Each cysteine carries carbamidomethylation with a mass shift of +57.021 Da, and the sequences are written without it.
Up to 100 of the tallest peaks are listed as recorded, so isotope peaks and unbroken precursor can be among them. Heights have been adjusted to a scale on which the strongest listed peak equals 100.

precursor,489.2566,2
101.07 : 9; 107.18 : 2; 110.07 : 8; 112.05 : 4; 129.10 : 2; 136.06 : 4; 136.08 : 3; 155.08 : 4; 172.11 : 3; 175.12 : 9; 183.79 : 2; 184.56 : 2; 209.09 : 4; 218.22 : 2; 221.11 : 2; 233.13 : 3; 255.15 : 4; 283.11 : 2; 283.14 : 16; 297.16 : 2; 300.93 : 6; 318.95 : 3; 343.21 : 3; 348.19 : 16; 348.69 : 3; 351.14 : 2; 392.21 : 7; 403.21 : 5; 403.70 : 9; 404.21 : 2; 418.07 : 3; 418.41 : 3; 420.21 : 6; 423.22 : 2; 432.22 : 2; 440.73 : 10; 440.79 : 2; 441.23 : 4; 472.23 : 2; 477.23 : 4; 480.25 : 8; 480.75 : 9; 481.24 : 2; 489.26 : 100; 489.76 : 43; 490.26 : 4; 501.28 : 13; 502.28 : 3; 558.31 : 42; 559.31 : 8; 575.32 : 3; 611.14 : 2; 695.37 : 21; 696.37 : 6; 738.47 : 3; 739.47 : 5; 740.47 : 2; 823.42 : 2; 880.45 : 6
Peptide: PGQHGPTQR (0.99)
PTMs: none; Calculated monoisotopic mass: 976.4839 Da; Precursor error: +15.1 ppm; Explained intensity: 82%; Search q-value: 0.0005; From protein: Small ribosomal subunit protein uS4 (rpsD, A0A1D2KMZ7); Organism: Brochothrix thermosphacta; Precursor neutral mass: 976.499 Da; Cleavage: one end was not made by the enzyme; Residues whose order the peaks leave open: P6-Q8
Peak labels: 175.12 = y1; 501.28 = y4; 558.31 = y5; 695.37 = y6; 348.19 = y6++; 880.45 = y8; 440.73 = y8++; 155.08 = b2; 283.14 = b3; 420.21 = b4; 477.23 = b5; 403.21 = y7-H2O++; 403.70 = y7-NH3++; 432.22 = y8-NH3++; 255.15 = a3; 392.21 = a4; 480.25 = prec-H2O++; 480.75 = prec-NH3++; 489.26 = prec++; 101.07 = imm. Q; 110.07 = imm. H; 348.69 = y6++ 13C; 404.21 = y7-NH3++ 13C; 441.23 = y8++ 13C; 489.76 = prec++ 13C; 490.26 = prec++ 13C2; 502.28 = y4 13C; 559.31 = y5 13C; 696.37 = y6 13C

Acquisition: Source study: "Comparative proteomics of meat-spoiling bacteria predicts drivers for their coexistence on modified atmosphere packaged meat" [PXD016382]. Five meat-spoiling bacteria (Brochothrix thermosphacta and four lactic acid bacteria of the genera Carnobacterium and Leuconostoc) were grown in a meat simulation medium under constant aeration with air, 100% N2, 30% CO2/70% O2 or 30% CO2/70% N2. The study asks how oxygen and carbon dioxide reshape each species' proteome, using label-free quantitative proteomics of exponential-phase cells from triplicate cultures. Sample details: material: bacterial cells; medium: meat simulation medium; time: exponential growth phase. For digestion, trypsin was used. MS/MS on Q Exactive HF-X, fragmentation by HCD.